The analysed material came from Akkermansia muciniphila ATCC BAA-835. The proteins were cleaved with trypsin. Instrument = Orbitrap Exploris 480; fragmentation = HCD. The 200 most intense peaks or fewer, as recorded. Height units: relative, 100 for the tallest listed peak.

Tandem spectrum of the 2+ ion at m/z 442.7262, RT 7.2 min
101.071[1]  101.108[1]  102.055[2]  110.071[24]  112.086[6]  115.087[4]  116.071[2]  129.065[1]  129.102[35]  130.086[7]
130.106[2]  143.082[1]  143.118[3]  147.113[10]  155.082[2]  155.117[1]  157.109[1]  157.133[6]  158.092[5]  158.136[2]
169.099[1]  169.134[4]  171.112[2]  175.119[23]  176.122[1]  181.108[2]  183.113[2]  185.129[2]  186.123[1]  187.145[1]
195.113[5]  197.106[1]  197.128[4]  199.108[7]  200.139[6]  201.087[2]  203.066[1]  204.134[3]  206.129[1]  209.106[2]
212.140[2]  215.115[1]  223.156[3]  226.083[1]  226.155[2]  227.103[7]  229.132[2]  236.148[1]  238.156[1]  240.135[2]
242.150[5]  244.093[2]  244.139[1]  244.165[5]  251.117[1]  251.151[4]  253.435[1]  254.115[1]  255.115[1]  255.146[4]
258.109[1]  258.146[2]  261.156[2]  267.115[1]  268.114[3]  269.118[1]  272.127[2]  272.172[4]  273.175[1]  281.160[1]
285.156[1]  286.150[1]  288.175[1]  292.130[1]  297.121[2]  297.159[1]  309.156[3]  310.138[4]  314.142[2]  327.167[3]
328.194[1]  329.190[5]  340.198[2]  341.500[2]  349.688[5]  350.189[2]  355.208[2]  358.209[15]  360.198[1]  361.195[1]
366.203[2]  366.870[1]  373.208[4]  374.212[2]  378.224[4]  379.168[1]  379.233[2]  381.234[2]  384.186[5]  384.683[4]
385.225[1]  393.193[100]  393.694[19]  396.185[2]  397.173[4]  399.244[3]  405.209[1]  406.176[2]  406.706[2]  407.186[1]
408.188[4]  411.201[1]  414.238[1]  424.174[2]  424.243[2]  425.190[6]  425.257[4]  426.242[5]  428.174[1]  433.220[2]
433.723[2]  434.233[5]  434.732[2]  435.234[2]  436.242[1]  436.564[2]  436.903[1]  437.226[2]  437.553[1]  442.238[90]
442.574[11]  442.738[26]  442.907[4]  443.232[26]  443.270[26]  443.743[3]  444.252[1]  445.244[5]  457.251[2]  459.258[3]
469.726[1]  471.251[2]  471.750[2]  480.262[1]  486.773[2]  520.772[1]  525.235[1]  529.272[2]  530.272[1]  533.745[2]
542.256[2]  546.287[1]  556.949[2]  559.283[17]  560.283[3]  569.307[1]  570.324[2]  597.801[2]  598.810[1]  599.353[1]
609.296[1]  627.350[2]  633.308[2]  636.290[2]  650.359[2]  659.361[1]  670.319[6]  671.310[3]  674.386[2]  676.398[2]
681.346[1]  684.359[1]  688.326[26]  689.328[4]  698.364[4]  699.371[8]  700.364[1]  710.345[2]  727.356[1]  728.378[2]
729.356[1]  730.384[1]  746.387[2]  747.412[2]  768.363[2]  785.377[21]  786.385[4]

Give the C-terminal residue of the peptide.
That is lysine (K).

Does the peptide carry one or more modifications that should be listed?
No modifications to list.

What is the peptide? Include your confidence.
VPENSPGGK
Est. probability: 99%

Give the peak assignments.
m/z 101.108: immonium K
m/z 102.055: immonium E
m/z 129.102: y1-18
m/z 130.086: y1-17
m/z 130.106: y1-18+i
m/z 147.113: y1
m/z 155.082: int PG
m/z 169.134: a2
m/z 186.123: y2-18
m/z 197.128: b2
m/z 199.108: int PE-28
m/z 204.134: y2
m/z 226.083: int EN-18
m/z 227.103: int PE
m/z 244.093: int EN
m/z 261.156: y3
m/z 340.198: y4-18
m/z 358.209: y4
m/z 384.186: y8-18^2
m/z 393.193: y8^2
m/z 393.694: y8^2+i
m/z 428.174: int PENS
m/z 445.244: y5
m/z 542.256: y6-17
m/z 559.283: y6
m/z 560.283: y6+i
m/z 670.319: y7-18
m/z 688.326: y7
m/z 689.328: y7+i
m/z 785.377: y8
m/z 786.385: y8+i

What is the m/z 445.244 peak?
The peak at m/z 445.244 belongs to y5, i.e. the last 5 residues (SPGGK), charge 1+.

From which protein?
Sulfatase (Amuc_1074, B2UR15), residues 533 to 541.

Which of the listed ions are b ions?
b2.